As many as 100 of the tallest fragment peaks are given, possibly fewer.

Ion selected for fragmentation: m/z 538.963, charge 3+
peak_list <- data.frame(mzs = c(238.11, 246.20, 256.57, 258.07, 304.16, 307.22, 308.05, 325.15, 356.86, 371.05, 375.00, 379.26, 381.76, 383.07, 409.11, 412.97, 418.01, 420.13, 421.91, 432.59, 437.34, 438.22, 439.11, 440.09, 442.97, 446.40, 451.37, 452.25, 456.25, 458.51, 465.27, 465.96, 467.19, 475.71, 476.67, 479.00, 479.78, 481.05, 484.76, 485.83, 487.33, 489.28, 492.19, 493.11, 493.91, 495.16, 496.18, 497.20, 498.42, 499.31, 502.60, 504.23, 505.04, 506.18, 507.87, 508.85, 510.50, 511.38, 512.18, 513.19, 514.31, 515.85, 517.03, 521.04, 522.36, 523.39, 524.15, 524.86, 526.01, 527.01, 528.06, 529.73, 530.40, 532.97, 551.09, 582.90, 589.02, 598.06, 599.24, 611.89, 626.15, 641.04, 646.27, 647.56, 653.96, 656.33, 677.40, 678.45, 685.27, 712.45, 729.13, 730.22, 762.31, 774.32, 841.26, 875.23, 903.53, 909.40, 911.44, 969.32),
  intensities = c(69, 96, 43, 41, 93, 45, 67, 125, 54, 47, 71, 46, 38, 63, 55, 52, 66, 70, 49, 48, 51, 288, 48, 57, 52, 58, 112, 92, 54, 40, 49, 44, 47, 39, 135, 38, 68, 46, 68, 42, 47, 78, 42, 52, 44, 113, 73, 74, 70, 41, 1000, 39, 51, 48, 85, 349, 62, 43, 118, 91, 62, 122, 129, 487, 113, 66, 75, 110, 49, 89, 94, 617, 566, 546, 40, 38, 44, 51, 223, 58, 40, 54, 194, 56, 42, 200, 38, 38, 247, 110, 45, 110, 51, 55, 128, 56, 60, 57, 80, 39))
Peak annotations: 246.20 (y_2), 512.18 (y_4), 599.24 (y_5), 841.26 (y_7), 969.32 (y_8), 420.13 (b_1), 646.27 (b_3), 774.32 (b_4), 903.53 (b_5), 508.85 (b_6^2), 685.27 (b_9^2), 495.16 (y_4-NH3)
Top hit: (tmtpro)-DLIQELSHEAR
Reliability: confident, 99%
Next best: none
Modified residues: a TMTpro tag on the N-terminus
Calculated monoisotopic mass: 1613.8698 Da
Protein: Myosin-binding protein C, cardiac-type (MYBPC3, Q14896)
Species: Homo sapiens
Peptide ends: one end was not made by the enzyme
Order not shown by the fragments: H8-E9, A10-R11

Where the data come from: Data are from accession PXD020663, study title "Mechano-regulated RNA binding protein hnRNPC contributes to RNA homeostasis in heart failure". The biological material was derived from Homo sapiens. FASP tryptic digestion, TMTpro 16-plex or TMT 10-plex labelling, basic reversed-phase prefractionation into 10 concatenated fractions, nanoLC on C18 Orbitrap Fusion Lumos, data-dependent SPS-MS3 reporter quantitation. The proteins underwent trypsin digestion. Spectra were acquired by CID fragmentation; the instrument was Orbitrap Fusion Lumos. Low-resolution MS/MS; allow 0.5 m/z on fragment masses.